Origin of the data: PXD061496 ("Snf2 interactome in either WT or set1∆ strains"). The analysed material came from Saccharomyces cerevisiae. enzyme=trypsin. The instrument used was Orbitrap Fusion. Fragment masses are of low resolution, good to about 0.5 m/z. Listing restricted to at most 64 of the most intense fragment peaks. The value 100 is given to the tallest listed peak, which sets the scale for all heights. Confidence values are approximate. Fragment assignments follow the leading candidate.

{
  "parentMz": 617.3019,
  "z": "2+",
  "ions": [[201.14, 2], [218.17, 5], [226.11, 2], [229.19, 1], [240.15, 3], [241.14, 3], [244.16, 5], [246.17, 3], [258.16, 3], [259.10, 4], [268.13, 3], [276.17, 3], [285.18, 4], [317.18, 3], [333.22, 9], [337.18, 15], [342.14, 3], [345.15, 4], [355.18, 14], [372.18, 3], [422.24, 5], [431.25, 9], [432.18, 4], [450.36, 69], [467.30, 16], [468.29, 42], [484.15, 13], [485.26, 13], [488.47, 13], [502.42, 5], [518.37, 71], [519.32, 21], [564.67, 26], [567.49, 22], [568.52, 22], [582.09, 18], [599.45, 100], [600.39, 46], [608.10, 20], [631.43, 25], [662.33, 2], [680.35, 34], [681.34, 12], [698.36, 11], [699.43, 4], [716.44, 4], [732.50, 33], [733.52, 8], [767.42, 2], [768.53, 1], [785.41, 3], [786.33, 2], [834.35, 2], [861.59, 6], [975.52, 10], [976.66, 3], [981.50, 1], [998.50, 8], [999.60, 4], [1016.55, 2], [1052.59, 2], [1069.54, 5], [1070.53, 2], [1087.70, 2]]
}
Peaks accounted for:
y2-NH3: 201.14
y2: 218.17
b2-H2O: 241.14
b2: 259.10
y3: 317.18
a3: 345.15
b3-H2O: 355.18
y4 or y8++: 431.25
b4-H2O: 484.15
y9++: 488.47
y5: 518.37
y5 13C: 519.32
precursor-H2O++: 608.10
y6: 631.43
b6-H2O: 698.36
b6: 716.44
y7: 732.50
y7 13C: 733.52
b7-H2O: 785.41
y8: 861.59
y9: 975.52
y9 13C: 976.66
b9-H2O: 998.50
b9: 1016.55
b10-H2O: 1069.54
First choice: EENETISNVAK
Estimated confidence: very high, 99%
Mods: none | Chemical formula: C50H84N14O22 | Cleavages seen: 7 of 10 | Protein: Transcription regulatory protein SNF2 (SNF2, P22082) | Location: 393-403 | Observed mass: 1232.589 Da